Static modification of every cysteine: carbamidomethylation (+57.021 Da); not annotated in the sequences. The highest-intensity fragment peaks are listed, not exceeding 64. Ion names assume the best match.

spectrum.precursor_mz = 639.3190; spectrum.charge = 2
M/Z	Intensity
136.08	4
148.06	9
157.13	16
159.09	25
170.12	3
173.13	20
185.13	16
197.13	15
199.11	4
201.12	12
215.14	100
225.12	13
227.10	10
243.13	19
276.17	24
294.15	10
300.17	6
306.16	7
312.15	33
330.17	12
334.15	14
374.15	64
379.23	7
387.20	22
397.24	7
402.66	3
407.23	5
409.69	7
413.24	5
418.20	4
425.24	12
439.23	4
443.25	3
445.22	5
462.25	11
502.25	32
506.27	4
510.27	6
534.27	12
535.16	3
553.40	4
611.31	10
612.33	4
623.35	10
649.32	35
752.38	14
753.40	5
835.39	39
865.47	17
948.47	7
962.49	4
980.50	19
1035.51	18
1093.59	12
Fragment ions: 148.06 (y1 +E), 374.15 (y3 +PE), 502.25 (y4 +K), 649.32 (y5 +F), 835.39 (y6 +W), 418.20 (y6++), 948.47 (y7 +L), 1035.51 (y8 +S), 243.13 (b2 +EI), 330.17 (b3 +S), 443.25 (b4 +L), 409.69 (y6-NH3++), 225.12 (b2-H2O), 312.15 (b3-H2O), 425.24 (b4-H2O), 611.31 (b5-H2O), 215.14 (a2), 173.13 (internal IS-CO), 199.11 (internal PE-CO), 201.12 (internal IS), 227.10 (internal PE), 276.17 (internal FK), 300.17 (internal LW), 306.16 (internal WF-CO), 334.15 (internal WF), 387.20 (internal SLW), 462.25 (internal WFK), 534.27 (internal SLWF), 159.09 (imm(W))
Sequence: EISLWFKPEE
Est. probability: 99%
Mods: none | Formula: C61H88N12O18 | Matched intensity: 74% | Backbone bonds with an ion: 7 of 9 | Organism: Cricetulus griseus | Observed mass: 1276.623 Da | Peptide ends: one end was not made by the enzyme | Order not shown by the fragments: E1-I2, P8-E9

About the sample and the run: In terms of species, the sample is from Cricetulus griseus. Sample details: strain: CHO-K1 (monoclonal antibody producing); material: cells; medium: SFM-II; treatment: temperature shift to 31 °C. The peptides come from proteins digested with trypsin. Recorded with HCD fragmentation (instrument: Orbitrap Eclipse).